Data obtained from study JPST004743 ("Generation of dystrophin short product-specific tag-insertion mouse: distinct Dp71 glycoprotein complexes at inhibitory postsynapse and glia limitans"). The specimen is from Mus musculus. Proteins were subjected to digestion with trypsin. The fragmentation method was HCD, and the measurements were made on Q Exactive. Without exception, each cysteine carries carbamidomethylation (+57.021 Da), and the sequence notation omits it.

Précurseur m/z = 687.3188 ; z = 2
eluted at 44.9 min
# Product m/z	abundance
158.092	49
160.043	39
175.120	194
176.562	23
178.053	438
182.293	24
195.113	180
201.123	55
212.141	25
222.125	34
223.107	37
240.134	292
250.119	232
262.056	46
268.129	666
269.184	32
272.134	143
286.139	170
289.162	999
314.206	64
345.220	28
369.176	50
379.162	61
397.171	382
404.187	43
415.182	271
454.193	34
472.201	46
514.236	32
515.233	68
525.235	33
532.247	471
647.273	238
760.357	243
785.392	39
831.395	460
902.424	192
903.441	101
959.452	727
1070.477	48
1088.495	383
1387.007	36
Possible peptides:
  (fo)-EKEGAALDQDNR - 85%
Modified residues: formylation on the N-terminus | Molecular formula: C54H88N18O24 | Calculated monoisotopic mass: 1372.6219 Da | Precursor error: +0.8 ppm | Matched intensity: 75% | Bond coverage: 10 of 11 | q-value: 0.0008 | Protein's organism: Mus musculus
Fragment matches: 289.162 y2, 959.452 y9, 268.129 b2-H2O, 532.247 y4, 831.395 y7, 1088.495 y10, 397.171 b3-H2O, 415.182 b3, 760.357 y6, 647.273 y5, 175.120 y1, 902.424 y8, 286.139 b2, 272.134 y2-NH3, 158.092 y1-NH3, 1070.477 y10-H2O, 472.201 b4, 404.187 y3, 454.193 b4-H2O, 525.235 b5-H2O, 514.236 y4-H2O